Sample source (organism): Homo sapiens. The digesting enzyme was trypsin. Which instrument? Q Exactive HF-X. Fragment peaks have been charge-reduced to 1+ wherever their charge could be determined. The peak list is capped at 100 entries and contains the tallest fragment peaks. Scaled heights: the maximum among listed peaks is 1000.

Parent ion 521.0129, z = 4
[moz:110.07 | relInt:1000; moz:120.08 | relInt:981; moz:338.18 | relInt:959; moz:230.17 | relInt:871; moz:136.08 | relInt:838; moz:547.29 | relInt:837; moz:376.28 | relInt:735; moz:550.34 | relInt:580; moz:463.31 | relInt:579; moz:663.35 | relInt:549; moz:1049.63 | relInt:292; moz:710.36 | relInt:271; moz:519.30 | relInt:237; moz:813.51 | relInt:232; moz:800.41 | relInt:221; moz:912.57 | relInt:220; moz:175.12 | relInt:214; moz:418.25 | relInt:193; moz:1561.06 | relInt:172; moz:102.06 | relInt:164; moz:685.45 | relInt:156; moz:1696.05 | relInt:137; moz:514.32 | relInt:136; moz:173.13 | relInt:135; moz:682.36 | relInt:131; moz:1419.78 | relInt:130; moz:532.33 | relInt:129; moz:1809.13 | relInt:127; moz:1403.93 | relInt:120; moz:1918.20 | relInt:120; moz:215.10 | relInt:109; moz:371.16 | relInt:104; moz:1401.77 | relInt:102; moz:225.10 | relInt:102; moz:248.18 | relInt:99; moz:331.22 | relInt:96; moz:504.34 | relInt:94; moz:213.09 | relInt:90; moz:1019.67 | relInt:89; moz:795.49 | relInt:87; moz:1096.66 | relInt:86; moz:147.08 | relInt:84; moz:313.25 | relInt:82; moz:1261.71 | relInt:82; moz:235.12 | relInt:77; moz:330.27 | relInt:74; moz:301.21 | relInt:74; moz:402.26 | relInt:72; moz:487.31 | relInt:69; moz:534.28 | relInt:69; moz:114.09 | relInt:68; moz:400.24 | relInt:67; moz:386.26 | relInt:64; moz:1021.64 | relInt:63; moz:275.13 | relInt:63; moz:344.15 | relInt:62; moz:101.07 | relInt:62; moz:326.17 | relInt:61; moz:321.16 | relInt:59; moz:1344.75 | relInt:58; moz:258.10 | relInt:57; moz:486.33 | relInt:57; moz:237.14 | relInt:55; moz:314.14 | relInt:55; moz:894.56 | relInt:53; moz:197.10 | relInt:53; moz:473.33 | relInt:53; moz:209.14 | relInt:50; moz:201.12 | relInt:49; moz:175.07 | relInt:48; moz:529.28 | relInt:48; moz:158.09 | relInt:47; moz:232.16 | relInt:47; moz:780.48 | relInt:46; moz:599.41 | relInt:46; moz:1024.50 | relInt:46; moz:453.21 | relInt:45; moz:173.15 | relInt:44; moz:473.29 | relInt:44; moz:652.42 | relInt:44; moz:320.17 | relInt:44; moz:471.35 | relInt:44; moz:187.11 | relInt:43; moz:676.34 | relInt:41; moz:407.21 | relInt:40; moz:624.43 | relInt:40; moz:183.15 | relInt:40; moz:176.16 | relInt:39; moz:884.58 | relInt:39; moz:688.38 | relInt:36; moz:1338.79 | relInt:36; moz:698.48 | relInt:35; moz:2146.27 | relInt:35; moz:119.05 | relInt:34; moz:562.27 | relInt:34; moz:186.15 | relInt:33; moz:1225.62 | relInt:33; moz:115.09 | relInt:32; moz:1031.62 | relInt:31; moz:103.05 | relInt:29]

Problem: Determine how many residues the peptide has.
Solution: It contains 15 residues.

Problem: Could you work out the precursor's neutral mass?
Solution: That works out to 2080.022 Da: (m/z − 1.00728) × 4.

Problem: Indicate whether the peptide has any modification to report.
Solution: Affirmative: a TMT 6/10/11-plex tag on the N-terminus.

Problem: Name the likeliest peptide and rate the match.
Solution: (+229.16)-TSEYFSLSHHPLDYR
Probability: 99%

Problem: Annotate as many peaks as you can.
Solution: {"175.12": "y1 +R", "338.18": "y2 +Y", "453.21": "y3 +D", "663.35": "y5 +PL", "800.41": "y6 +H", "1024.50": "y8 +SH", "331.22": "b1 +(+229.16)-T", "418.25": "b2 +S", "547.29": "b3 +E", "710.36": "b4 +Y", "158.09": "y1-NH3", "320.17": "y2-H2O", "321.16": "y2-NH3", "400.24": "b2-H2O", "529.28": "b3-H2O", "519.30": "a3", "682.36": "a4", "173.13": "int(SL-CO)", "197.10": "int(SH-CO)", "201.12": "int(SL)", "225.10": "int(SH)", "235.12": "int(HP)", "275.13": "int(HH)", "326.17": "int(PLD)", "102.06": "E immonium", "110.07": "H immonium", "120.08": "F immonium", "136.08": "Y immonium", "230.17": "intact tag"}

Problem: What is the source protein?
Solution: Semaphorin-3C (SEMA3C, Q99985), residues 41 to 55.

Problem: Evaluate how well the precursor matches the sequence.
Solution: The calculated value is m/z 521.0127, and the resulting error is +0.4 ppm.